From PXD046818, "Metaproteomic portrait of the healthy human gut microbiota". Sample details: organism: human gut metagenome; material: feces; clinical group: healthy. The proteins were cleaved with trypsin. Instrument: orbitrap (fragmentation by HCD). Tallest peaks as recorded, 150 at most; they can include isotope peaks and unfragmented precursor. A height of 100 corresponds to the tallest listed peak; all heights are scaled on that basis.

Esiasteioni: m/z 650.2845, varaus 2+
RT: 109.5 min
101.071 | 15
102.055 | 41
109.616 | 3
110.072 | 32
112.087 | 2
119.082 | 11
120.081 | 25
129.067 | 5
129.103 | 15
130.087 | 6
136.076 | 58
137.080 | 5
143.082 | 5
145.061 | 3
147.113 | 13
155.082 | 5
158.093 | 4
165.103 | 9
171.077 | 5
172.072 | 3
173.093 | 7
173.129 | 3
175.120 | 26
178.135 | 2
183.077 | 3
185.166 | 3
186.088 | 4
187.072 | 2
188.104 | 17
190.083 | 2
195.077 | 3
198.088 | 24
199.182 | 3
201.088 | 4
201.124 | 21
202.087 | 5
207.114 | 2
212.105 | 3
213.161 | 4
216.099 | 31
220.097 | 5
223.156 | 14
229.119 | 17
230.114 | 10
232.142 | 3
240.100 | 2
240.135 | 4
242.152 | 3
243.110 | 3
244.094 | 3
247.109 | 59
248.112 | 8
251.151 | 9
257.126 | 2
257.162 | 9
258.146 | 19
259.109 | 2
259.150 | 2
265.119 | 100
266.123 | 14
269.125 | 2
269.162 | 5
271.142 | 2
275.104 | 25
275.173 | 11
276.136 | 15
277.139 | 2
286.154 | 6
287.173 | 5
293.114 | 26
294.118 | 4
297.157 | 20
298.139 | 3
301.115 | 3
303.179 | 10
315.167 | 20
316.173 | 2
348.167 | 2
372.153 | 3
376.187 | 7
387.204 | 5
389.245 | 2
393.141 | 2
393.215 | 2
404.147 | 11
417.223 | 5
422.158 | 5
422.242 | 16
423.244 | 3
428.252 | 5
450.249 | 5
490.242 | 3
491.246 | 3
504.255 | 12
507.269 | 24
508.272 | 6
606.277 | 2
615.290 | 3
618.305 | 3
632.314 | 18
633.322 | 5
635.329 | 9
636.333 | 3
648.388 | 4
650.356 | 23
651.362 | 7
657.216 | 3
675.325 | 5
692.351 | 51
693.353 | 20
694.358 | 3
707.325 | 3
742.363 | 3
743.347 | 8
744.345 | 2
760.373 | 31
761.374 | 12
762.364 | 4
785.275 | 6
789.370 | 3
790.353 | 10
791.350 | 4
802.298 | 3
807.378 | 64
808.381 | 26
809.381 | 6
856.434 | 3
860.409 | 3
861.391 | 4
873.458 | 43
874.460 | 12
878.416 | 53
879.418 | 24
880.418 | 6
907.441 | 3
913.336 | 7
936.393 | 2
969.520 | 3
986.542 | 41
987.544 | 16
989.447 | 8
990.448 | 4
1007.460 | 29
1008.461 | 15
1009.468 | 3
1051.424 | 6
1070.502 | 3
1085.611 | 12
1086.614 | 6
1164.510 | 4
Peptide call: EYEAN(+0.98)GQGFQR [high]
PTMs: deamidation on N5
Chemical formula: C55H78N16O21
Calculated monoisotopic mass: 1298.5527 Da
Precursor mass error: +1.3 ppm
Share of listed intensity explained: 49%
Cleavages seen: 9 of 10
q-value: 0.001
Interpreted peaks: 175.120 is y1 | 303.179 is y2 | 450.249 is y3 | 507.269 is y4 | 635.329 is y5 | 692.351 is y6 | 807.378 is y7 | 878.416 is y8 | 1007.460 is y9 | 293.114 is b2 | 422.158 is b3 | 158.093 is y1-NH3 | 286.154 is y2-NH3 | 490.242 is y4-NH3 | 618.305 is y5-NH3 | 675.325 is y6-NH3 | 790.353 is y7-NH3 | 861.391 is y8-NH3 | 989.447 is y9-H2O | 275.104 is b2-H2O | 404.147 is b3-H2O | 102.055 is a1 | 265.119 is a2 | 173.093 is int. EA-CO | 183.077 is int. EA-H2O | 186.088 is int. GQ | 187.072 is int. AN(+0.98) | 201.088 is int. EA | 243.110 is int. GQG | 244.094 is int. AN(+0.98)G | 276.136 is int. FQ | 301.115 is int. N(+0.98)GQ | 372.153 is int. AN(+0.98)GQ | 101.071 is Q immonium | 112.087 is R-NH3 immonium | 120.081 is F immonium | 136.076 is Y immonium | 137.080 is Y immonium M+1 | 266.123 is a2 M+1 | 277.139 is int. FQ M+1 | 294.118 is b2 M+1 | 508.272 is y4 M+1 | 636.333 is y5 M+1 | 693.353 is y6 M+1 | 694.358 is y6 M+2 | 791.350 is y7-NH3 M+1 | 808.381 is y7 M+1 | 809.381 is y7 M+2 | 879.418 is y8 M+1 | 880.418 is y8 M+2 | 990.448 is y9-H2O M+1 | 1008.461 is y9 M+1 | 1009.468 is y9 M+2